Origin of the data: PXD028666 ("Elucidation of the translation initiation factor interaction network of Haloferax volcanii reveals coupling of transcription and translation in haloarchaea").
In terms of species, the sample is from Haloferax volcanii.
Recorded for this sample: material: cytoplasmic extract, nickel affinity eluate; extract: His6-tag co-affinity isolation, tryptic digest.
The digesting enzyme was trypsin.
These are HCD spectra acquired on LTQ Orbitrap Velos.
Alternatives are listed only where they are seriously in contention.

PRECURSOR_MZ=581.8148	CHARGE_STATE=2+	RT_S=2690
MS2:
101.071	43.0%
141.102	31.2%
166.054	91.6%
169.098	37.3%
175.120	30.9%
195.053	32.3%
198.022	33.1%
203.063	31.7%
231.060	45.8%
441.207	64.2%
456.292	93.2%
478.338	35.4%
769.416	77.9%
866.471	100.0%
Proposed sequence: APQPPTDAPLR
Confidence: 99%
Close rivals: none
Chemical formula: C51H83N15O16 | Matched intensity: 55% | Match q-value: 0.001 | Observed mass: 1161.615 Da | Cleavage: one end was not made by the enzyme | Order taken from the database: A1-P2, P5-D7, A8-L10
Assigned peaks: 175.120 = y1 +R | 456.292 = y4 +APL | 769.416 = y7 +PTD | 866.471 = y8 +P | 169.098 = b2 +AP | 141.102 = a2 | 101.071 = immonium Q